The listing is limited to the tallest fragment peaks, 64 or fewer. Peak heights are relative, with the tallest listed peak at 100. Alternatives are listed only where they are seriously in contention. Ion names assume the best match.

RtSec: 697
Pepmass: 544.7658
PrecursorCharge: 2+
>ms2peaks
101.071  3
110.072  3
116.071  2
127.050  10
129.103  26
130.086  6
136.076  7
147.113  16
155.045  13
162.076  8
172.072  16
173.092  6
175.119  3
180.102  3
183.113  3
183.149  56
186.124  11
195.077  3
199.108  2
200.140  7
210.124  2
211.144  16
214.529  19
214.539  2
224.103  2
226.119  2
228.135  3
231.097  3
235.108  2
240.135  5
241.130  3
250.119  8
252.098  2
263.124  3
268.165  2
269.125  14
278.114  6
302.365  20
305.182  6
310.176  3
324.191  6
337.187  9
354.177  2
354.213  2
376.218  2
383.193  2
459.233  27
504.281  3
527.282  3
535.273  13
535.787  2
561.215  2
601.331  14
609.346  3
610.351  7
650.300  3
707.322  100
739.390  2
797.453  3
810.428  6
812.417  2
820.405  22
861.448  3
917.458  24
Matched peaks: 147.113 = y1 +K, 305.182 = y3 +SA, 535.273 = y5 +TE, 650.300 = y6 +D, 707.322 = y7 +G, 820.405 = y8 +I, 917.458 = y9 +P, 459.233 = y9(2+), 172.072 = b2 +GN, 269.125 = b3 +P, 129.103 = y1-18, 130.086 = y1-17, 200.140 = y2-18, 155.045 = b2-17, 252.098 = b3-17, 241.130 = a3, 183.149 = int PI-28, 211.144 = int PI, 231.097 = int TE, 268.165 = int PIG, 383.193 = int PIGD
Peptide candidates:
  GNPIGDTESAK | 99%
Error: +2.3 ppm | Share of listed intensity explained: 64% | Backbone bonds with an ion: 7 of 10 | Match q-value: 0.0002 | Order not fixed by the main ion series: G1-N2, T7-E8, S9-A10

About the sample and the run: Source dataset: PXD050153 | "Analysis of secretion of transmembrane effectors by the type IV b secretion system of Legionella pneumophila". Taxon: Legionella pneumophila. The proteins were cleaved with trypsin. Instrument = Q Exactive; fragmentation = HCD.